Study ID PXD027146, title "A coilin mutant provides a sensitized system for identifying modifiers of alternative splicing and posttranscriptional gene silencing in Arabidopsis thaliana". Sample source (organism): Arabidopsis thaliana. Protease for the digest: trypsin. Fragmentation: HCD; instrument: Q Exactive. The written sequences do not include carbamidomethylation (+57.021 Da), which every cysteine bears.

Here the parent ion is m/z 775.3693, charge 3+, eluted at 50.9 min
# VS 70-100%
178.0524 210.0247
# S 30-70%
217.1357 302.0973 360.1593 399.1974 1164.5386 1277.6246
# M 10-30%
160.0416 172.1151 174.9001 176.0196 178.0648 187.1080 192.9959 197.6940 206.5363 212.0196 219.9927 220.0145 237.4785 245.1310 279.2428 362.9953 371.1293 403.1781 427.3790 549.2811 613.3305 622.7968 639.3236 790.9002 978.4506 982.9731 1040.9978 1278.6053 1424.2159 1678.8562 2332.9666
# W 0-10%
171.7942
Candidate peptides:
- MLDADVTDSVIGEGCVIKNCK, 0.90
Calculated mass: 2323.0858 Da
Matched intensity: 32%
Bond coverage: 5 of 20
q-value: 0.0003
Matched peaks:
217.1357: a2
245.1310: b2
302.0973: int(DAD)
360.1593: b3
403.1781: y3-18
549.2811: y4
639.3236: y11^2
982.9731: y18^2
1164.5386: y10
1277.6246: y11